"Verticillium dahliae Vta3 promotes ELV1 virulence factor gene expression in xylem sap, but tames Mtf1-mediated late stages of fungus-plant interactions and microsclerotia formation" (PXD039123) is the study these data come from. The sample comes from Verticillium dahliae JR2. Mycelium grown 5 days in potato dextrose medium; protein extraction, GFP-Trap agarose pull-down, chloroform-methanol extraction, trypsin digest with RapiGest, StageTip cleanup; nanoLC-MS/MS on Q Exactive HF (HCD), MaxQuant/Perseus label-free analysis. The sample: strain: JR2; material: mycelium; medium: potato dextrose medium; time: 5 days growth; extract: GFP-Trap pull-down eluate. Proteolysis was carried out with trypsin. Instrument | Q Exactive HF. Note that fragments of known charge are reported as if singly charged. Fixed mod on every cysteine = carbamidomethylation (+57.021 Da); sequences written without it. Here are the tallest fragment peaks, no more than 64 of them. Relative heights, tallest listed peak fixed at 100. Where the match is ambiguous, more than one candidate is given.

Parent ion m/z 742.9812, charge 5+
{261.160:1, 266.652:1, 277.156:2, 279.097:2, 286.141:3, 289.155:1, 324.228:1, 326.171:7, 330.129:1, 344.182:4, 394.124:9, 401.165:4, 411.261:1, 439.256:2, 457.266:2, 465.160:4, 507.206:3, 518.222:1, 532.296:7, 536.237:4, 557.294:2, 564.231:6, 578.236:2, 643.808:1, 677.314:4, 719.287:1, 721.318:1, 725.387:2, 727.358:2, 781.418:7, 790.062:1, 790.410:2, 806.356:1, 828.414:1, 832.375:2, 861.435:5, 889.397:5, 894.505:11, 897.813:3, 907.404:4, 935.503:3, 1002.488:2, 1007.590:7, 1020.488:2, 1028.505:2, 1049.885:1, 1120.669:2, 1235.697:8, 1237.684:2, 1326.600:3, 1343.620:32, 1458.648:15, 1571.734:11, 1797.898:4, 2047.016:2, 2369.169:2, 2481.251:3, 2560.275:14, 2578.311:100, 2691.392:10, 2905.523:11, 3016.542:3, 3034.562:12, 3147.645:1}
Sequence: AVDDYIETLIPLLERGDIIIDGGNSHFPDSNRR
Certainty: almost certain
Chemical formula: C162H256N46O54
Intensity explained: 82%
Bond coverage: 17 of 32
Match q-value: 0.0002
Neutral mass: 3709.870 Da
Identified fragments:
y4	532.296
y4^2	266.652
y8	1028.505
y11^2	643.808
y12	1343.620
y13	1458.648
y14	1571.734
y16	1797.898
y21^3	790.062
y22	2481.251
y23	2578.311
y24	2691.392
y24^3	897.813
y25^3	935.503
y26	2905.523
y27	3034.562
y28	3147.645
y28^3	1049.885
b3	286.141
b4	401.165
b5	564.231
b6	677.314
b7	806.356
b8	907.404
b9	1020.488
y6-NH3	727.358
y12-NH3	1326.600
y13-NH3^2	721.318
y23-H2O	2560.275
y27-H2O	3016.542
b8-H2O	889.397
b9-H2O	1002.488
a5	536.237
int. YI	277.156
int. DY	279.097
int. LIP	324.228
int. IET-H2O	326.171
int. VDD	330.129
int. IET	344.182
int. DDY	394.124
int. IETL	457.266
int. DDYI	507.206